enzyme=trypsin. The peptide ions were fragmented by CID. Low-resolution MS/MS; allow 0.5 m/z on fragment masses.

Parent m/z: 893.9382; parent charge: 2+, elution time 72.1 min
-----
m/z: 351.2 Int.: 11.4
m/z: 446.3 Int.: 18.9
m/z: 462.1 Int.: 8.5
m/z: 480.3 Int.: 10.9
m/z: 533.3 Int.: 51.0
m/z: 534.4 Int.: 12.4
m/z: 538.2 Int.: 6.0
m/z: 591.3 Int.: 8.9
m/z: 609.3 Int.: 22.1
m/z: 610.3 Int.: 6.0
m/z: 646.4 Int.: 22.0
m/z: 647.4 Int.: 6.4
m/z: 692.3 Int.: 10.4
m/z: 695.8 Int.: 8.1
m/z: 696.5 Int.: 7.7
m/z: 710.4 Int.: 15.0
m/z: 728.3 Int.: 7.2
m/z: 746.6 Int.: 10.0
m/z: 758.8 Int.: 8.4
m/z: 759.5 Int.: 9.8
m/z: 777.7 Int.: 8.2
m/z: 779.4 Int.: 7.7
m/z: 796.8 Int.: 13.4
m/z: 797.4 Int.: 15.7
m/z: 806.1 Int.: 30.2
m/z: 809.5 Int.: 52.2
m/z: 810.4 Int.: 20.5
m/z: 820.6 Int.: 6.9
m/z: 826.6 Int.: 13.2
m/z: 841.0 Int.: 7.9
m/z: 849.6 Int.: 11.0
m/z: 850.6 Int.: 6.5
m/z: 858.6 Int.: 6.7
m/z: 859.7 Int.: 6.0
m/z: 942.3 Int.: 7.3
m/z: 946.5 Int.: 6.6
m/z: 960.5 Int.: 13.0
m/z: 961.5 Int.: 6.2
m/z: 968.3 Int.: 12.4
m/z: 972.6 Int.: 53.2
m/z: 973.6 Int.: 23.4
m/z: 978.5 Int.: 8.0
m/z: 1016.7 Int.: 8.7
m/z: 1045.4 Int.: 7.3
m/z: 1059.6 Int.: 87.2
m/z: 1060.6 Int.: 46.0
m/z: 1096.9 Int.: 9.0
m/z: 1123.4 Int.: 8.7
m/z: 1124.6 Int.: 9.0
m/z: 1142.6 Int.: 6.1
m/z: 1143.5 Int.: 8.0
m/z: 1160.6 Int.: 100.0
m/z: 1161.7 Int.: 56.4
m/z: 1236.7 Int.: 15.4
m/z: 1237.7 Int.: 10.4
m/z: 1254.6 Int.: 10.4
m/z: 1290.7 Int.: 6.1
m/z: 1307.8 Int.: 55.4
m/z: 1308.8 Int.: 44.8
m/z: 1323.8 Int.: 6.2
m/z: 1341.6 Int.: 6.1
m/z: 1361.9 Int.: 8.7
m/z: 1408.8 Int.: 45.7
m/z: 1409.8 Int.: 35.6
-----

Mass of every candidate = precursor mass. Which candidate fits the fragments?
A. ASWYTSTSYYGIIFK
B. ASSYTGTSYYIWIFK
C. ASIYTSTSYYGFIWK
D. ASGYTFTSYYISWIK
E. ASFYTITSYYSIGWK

The peptide is ASGYTFTSYYISWIK (D).

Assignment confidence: confident, 99%
Identified fragments: 1160.6 is y9, 1059.6 is y8, 1161.7 is y9 13C, 1307.8 is y10, 972.6 is y7, 809.5 is y6, 533.3 is y4, 1060.6 is y8 13C, 1408.8 is y11, 1308.8 is y10 13C, 1409.8 is y11 13C, 806.1 is y13-H2O++, 973.6 is y7 13C, 609.3 is b6-H2O, 646.4 is y5, 810.4 is y6 13C, 446.3 is y3, 797.4 is b8-H2O, 1236.7 is b11-H2O, 710.4 is b7-H2O, 960.5 is b9-H2O, 534.4 is y4 13C, 351.2 is a4, 849.6 is y14-H2O++, 480.3 is b5, 1254.6 is b11, 1237.7 is b11-H2O 13C, 462.1 is b5-H2O, 978.5 is b9, 1143.5 is y9-NH3, 728.3 is b7, 858.6 is y14++, 647.4 is y5 13C, 1323.8 is b12-H2O, 961.5 is b9-H2O 13C, 1142.6 is y9-H2O, 1290.7 is y10-NH3, 1341.6 is b12